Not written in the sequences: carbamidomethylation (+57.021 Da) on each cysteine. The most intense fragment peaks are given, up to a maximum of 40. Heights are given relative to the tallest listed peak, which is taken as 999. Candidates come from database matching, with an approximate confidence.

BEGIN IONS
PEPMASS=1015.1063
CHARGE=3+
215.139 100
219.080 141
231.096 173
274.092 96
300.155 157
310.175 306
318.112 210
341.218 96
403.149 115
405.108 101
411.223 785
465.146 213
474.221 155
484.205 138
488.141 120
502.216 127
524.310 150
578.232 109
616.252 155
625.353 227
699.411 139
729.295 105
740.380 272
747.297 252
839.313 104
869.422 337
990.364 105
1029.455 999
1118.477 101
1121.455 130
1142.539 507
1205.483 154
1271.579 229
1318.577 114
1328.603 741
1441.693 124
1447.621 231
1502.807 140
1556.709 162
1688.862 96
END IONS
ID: TKDGTNM[Oxidation]CTLM[Oxidation]AMDLGELCEDTITYK - tentative, 45% / TKDGTNM[Oxidation]CTLMAM[Oxidation]DLGELCEDTITYK - speculative, 35% / TKDGTNMCTLM[Oxidation]AM[Oxidation]DLGELCEDTITYK - speculative, 10%
Neutral mass: 3042.297 Da
Annotation for the first candidate: y2 310.175, y3 411.223, y4 524.310, y5 625.353, y6 740.380, y7 869.422, y8 1029.455, y9 1142.539, y10 1271.579, y11 1328.603, y12 1441.693, y13 1556.709, b7-17 747.297, b10-17 1121.455, internal TL 215.139, internal M[Oxidation]A 219.080, internal LGE 300.155, internal AMD 318.112, internal CED 405.108, internal M[Oxidation]AMD 465.146

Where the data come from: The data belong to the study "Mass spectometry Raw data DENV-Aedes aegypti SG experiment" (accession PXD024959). The study's record names Aedes aegypti and Dengue virus. Enzyme used for proteolysis: trypsin.